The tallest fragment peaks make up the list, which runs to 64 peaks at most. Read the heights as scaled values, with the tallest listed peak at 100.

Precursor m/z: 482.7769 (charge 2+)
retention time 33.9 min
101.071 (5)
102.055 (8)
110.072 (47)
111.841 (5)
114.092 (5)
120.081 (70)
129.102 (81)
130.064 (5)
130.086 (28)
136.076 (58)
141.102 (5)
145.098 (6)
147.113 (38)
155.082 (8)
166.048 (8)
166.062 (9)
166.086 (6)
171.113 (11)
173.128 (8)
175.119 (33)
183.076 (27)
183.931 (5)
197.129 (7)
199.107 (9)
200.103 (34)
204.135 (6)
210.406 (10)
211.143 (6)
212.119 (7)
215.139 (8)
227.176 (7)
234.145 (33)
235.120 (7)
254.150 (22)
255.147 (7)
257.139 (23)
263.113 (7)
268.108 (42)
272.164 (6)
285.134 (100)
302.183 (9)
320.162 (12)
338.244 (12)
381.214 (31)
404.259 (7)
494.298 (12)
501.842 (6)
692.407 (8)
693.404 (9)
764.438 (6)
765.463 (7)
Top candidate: AQATVLFSK
Conf.: very high
Precursor error: +0.3 ppm
Cleavages seen: 5 of 8
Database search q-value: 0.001
Protein: J domain-containing protein (PTTT1_LOCUS41824, A0A8J9TAW6)
Protein's organism: Phaeodactylum tricornutum
Neutral mass: 963.539 Da
Order not fixed by the main ion series: A1-Q2, A3-V5
Peak identities:
  147.11 y1 +K
  234.15 y2 +S
  381.21 y3 +F
  494.30 y4 +L
  200.10 b2 +AQ
  129.10 y1-H2O
  130.09 y1-NH3
  183.08 b2-NH3
  101.07 immonium Q
  120.08 immonium F

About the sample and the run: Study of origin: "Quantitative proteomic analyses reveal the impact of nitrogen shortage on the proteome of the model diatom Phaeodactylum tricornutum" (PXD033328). The sample was obtained from Phaeodactylum tricornutum. Experimental condition: strain: Pt1 CCMP2561; material: cells; time: 7 days. Protein digestion was performed with trypsin. Fragment spectra were generated by HCD and measured on Q Exactive HF.